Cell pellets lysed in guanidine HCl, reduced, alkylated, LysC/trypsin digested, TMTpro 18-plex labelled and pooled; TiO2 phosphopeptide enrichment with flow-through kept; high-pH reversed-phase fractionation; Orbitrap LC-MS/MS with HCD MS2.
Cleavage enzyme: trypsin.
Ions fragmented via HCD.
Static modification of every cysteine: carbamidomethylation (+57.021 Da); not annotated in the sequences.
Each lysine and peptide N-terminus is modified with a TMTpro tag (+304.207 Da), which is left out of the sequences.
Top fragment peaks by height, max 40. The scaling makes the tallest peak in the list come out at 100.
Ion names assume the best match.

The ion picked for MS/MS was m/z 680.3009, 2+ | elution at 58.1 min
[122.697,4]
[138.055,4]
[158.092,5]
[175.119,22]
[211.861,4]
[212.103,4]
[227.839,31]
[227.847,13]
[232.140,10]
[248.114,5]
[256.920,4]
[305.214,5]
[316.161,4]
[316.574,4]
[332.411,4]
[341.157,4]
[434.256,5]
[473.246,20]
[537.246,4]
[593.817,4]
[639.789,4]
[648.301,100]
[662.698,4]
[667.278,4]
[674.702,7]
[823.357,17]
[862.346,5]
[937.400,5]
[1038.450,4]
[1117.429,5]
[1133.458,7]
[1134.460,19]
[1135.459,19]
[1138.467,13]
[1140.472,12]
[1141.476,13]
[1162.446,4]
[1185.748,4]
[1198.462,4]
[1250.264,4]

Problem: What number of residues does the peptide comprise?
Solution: It contains 8 residues.

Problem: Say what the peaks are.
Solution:
| m/z | ion |
|---|---|
| 175.12 | y1 |
| 537.25 | y4 |
| 434.26 | b1 |
| 823.36 | b4 |
| 937.40 | b5 |
| 1038.45 | b6 |
| 158.09 | y1-NH3 |
| 473.25 | y4-CH4SO |
| 862.35 | y7-CH4SO |
| 648.30 | p-CH4SO^2+ |
| 305.21 | whole tag |

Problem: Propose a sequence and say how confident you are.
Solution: ECNDNTM(+15.99)R
Confidence: high